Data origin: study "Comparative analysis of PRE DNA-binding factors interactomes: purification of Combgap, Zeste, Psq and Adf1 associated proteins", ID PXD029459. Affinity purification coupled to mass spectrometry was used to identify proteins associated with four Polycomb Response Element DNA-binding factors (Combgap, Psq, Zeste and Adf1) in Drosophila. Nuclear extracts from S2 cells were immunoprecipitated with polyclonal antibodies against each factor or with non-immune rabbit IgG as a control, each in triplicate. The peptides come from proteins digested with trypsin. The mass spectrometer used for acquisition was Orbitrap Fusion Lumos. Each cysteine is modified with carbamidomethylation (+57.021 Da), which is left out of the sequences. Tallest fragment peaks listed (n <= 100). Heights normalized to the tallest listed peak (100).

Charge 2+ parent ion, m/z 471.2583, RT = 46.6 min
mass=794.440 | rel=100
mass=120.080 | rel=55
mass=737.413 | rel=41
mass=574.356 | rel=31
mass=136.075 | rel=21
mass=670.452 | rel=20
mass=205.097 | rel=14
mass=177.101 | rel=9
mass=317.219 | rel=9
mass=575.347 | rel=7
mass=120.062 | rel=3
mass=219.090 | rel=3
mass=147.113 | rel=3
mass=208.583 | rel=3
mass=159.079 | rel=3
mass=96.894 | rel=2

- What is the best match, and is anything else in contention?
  {"FGYGSLGLK": "firm, 99%"}

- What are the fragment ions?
  794.440 y(8), 120.080 imm. F, 737.413 y(7), 574.356 y(6), 136.075 imm. Y, 205.097 b(2), 177.101 a(2), 317.219 y(3), 147.113 y(1)

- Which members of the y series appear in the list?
  y1, y3, y6, y7 and y8.

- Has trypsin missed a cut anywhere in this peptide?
  No missed sites.

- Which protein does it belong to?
  peptidylprolyl isomerase (zda, Q7K3D4), residues 142 to 150.